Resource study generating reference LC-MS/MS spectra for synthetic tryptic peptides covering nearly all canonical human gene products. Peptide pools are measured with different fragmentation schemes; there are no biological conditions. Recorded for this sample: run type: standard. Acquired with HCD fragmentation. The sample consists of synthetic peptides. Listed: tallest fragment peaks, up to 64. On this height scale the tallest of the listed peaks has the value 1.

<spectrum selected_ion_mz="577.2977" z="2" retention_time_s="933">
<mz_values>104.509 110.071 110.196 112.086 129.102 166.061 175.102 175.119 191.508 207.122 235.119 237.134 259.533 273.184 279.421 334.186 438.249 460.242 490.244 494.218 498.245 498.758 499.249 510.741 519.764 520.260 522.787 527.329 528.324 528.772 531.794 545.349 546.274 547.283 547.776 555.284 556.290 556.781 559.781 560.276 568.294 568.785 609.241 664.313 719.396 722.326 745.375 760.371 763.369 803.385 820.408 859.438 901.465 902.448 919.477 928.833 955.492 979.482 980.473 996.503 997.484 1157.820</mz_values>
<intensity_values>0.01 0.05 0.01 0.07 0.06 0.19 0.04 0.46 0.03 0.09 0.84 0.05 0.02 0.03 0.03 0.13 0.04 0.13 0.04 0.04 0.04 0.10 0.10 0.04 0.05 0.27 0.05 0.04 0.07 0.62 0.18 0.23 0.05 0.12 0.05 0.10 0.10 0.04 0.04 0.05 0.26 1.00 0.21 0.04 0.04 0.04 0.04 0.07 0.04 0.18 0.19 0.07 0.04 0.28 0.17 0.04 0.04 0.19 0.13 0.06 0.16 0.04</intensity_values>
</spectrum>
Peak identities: {"110.07": "immonium H", "112.09": "immonium R-NH3", "175.12": "y1+", "207.12": "a2+", "235.12": "b2+", "237.13": "HV internal", "273.18": "y4++", "334.19": "b3+", "460.24": "y7++", "490.24": "b8++", "494.22": "b4+", "519.76": "y8-H2O++", "520.26": "y8-NH3++", "528.32": "y4-NH3+", "528.77": "y8++", "545.35": "y4+", "568.29": "p-H2O++", "568.79": "p-NH3++", "609.24": "b5+", "722.33": "b6+", "803.39": "y6-NH3+", "820.41": "y6+", "901.47": "y7-H2O+", "902.45": "y7-NH3+", "919.48": "y7+", "979.48": "b8+"}
Call: PHVC(+57.02)DITRR
Estimated confidence: 0.99
Next best: none
Chemical formula: C47H80N18O14S
Cleavages seen: 7 of 8
Order not shown by the fragments: T7-R8